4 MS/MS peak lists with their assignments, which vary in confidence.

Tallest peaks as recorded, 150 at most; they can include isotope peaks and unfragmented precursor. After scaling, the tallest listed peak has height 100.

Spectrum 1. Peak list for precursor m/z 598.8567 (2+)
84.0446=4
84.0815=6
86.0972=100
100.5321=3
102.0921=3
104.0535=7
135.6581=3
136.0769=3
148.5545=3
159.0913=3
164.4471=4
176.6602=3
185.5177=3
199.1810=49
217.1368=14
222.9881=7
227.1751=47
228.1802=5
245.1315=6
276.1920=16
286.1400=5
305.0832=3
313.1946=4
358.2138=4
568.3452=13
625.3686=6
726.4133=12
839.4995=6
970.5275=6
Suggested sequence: ILMLTGPPGLGK (0.90)
Explained intensity: 81%
Cleavages seen: 5 of 11
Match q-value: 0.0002
Protein match: AAA+ ATPase domain-containing protein (SMACR_03007, A0A8S8ZJS1)
Order not fixed by the main ion series: L4-T5, P8-K12
Ion assignments: 568.3452 (y6+); 625.3686 (y7+); 839.4995 (y9+); 970.5275 (y10+); 227.1751 (b2+); 358.2138 (b3+); 726.4133 (b7+); 199.1810 (a2+); 217.1368 (int(LM-CO)); 245.1315 (int(LM)); 84.0815 (imm(K-NH3)); 86.0972 (imm(L/I)); 104.0535 (imm(M)); 228.1802 (b2+ M+1)

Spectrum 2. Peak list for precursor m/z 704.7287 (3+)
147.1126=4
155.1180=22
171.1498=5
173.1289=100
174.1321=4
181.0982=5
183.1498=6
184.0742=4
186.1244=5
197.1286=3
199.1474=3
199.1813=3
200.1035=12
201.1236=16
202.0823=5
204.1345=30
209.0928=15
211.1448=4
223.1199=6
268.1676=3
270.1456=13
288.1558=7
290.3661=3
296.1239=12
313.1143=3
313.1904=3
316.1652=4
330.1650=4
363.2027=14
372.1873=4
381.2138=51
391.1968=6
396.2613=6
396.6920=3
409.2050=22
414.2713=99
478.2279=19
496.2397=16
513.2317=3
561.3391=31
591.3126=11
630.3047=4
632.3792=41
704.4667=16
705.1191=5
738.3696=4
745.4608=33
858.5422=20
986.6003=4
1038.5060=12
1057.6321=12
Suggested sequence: QPSISIESNVAQLLAFPLGK (0.90)
Explained intensity: 74%
Cleavages seen: 9 of 19
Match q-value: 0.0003
Protein match: OPT oligopeptide transporter (SMACR_03063, A0A8S8ZU29)
Order not fixed by the main ion series: Q1-V10, P17-L18
Ion assignments: 147.1126 (y1+); 204.1345 (y2+); 414.2713 (y4+); 561.3391 (y5+); 632.3792 (y6+); 745.4608 (y7+); 858.5422 (y8+); 986.6003 (y9+); 1057.6321 (y10+); 186.1244 (y2-H2O+); 396.2613 (y4-H2O+); 209.0928 (b2-NH3+); 296.1239 (b3-NH3+); 409.2050 (b4-NH3+); 496.2397 (b5-NH3+); 738.3696 (b7-NH3+); 1038.5060 (b10-NH3+); 173.1289 (int(SI-CO)); 183.1498 (int(PL-CO)); 200.1035 (int(AQ)); 201.1236 (int(SI)); 202.0823 (int(SN)); 211.1448 (int(PL)); 268.1676 (int(PLG)); 270.1456 (int(SIS-H2O)); 288.1558 (int(SIS)); 316.1652 (int(AFP)); 330.1650 (int(SIE)); 372.1873 (int(SNVA)); 174.1321 (int(SI-CO) M+1)

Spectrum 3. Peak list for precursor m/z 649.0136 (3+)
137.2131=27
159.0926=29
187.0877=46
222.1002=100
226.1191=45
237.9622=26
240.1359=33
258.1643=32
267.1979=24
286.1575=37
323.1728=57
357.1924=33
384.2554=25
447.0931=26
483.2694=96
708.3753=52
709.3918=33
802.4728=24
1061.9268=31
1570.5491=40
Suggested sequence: VWAVSAPPQLTSPQPGPGR (0.60)
Ion assignments: 483.2694 (y5+); 708.3753 (y7+); 286.1575 (b2+); 357.1924 (b3+); 258.1643 (a2+); 323.1728 (int(PPQ)); 159.0926 (imm(W))

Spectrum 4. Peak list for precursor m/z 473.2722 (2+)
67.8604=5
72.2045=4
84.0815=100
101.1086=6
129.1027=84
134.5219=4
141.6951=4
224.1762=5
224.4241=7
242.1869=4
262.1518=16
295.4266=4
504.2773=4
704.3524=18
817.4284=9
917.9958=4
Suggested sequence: KLAELESR (0.99)
Explained intensity: 58%
Cleavages seen: 4 of 7
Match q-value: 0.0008
Protein match: Biotin carboxylase (SMACR_09567, A0A8S8ZG96)
Order not fixed by the main ion series: A3-E4, L5-E6, S7-R8
Ion assignments: 262.1518 (y2+); 504.2773 (y4+); 704.3524 (y6+); 817.4284 (y7+); 242.1869 (b2+); 224.1762 (b2-H2O+); 101.1086 (a1+); 84.0815 (imm(K-NH3))

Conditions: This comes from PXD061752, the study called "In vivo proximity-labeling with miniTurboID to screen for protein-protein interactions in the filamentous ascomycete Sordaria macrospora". The sample analysed here came from Sordaria macrospora. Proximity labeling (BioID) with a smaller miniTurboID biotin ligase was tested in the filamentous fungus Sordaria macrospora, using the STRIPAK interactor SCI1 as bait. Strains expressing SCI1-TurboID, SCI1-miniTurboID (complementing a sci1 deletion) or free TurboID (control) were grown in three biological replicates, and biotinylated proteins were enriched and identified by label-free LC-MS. The sample was digested using trypsin. Mass spectrometer used: Q Exactive HF. The peak lists were processed by MaxQuant, which moves fragments of known charge to their 1+ m/z.